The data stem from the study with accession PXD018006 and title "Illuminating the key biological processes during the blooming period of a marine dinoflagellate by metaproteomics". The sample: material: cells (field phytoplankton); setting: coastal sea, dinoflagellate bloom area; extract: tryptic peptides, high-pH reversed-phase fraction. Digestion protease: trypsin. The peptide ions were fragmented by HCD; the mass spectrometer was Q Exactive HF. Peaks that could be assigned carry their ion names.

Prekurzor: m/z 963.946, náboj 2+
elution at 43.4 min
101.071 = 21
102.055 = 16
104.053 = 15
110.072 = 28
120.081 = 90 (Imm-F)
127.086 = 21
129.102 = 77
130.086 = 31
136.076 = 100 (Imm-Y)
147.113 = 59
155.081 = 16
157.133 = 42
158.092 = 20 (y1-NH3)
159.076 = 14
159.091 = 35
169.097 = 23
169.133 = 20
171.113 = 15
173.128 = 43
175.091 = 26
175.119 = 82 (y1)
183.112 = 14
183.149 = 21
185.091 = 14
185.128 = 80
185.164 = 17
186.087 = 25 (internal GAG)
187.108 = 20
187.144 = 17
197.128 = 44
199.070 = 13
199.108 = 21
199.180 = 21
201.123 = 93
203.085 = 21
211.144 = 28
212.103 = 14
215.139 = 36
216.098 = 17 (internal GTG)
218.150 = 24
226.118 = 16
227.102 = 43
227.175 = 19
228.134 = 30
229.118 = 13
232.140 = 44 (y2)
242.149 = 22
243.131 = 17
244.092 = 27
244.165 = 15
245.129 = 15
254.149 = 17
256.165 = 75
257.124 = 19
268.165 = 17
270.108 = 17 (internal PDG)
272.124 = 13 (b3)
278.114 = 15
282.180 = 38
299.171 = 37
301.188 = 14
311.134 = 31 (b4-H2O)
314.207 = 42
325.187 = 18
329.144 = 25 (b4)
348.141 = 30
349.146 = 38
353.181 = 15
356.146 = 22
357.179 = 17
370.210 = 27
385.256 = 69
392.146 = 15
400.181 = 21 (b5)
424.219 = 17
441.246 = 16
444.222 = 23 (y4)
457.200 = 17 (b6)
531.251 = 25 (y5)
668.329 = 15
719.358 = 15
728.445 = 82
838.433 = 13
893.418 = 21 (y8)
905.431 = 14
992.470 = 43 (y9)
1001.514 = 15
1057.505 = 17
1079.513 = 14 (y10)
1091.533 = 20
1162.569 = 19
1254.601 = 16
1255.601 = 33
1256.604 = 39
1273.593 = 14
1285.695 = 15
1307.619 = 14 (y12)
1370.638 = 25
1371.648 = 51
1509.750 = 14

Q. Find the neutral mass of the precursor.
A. The expression (m/z − 1.00728) × 2 evaluates to 1925.877 Da.

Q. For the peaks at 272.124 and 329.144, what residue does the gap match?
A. Subtraction gives 57.020, which matches the residue mass of glycine (G) (57.021).

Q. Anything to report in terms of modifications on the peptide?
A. Yes, specifically acetylation on the N-terminus.

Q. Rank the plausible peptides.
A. (+42.01)-AGTGAGYDLSVNTFSPDGR (99%)